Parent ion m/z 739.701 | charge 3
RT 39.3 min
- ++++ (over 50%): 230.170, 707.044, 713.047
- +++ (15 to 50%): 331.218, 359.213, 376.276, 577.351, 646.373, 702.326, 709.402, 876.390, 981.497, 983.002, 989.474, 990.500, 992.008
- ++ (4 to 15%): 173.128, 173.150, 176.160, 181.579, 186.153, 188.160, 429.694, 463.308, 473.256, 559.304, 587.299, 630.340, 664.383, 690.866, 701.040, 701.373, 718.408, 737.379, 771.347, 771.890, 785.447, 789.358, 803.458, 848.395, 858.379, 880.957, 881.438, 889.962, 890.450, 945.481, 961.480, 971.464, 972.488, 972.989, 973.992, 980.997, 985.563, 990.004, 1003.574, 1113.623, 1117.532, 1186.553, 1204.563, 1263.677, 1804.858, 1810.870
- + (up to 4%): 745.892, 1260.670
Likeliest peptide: [TMT6plex]-ENNDSSIQSIRS[Phospho]NSK[TMT6plex]
ID confidence: low
Competing matches: [TMT6plex]-ENNDSSIQS[Phospho]IRSNSK[TMT6plex] - low
From protein: Coronin (PF3D7_1251200, Q8I4S2)
Residues: 525-539
Annotation for the first candidate: 376.276 is y1, 463.308 is y2, 577.351 is y3, 359.213 is b1, 473.256 is b2, 587.299 is b3, 702.326 is b4, 789.358 is b5, 876.390 is b6, 989.474 is b7, 1117.532 is b8, 1204.563 is b9, 737.379 is b11 2+, 646.373 is y4-H3PO4, 709.402 is y11-H3PO4 2+, 880.957 is y14-H3PO4 2+, 771.347 is b5-H2O, 858.379 is b6-H2O, 971.464 is b7-H2O, 1186.553 is b9-H2O, 771.890 is b12-H3PO4 2+, 331.218 is a1, 559.304 is a3, 848.395 is a6, 961.480 is a7, 707.044 is precursor-H3PO4 3+, 230.170 is intact tag

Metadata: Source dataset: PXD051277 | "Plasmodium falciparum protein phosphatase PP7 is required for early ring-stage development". The sample is from Plasmodium falciparum 3D7. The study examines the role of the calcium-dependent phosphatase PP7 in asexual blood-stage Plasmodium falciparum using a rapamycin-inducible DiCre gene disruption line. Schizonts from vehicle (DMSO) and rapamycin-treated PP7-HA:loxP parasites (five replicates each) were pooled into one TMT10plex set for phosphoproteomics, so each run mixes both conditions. Experimental condition: strain: 3D7 DiCre PP7-HA:loxP; material: schizonts (saponin-lysed parasite pellet); medium: RPMI 1640 with Albumax II in human erythrocytes; extract: SMOAC phosphopeptide enrichment, basic reversed-phase fractionation; tmt channels: vehicle (DMSO) vs rapamycin-induced PP7 disruption, 5 each; fraction: fraction 4. Proteolysis was carried out with trypsin. Spectra were acquired by HCD fragmentation; the instrument was Orbitrap Eclipse.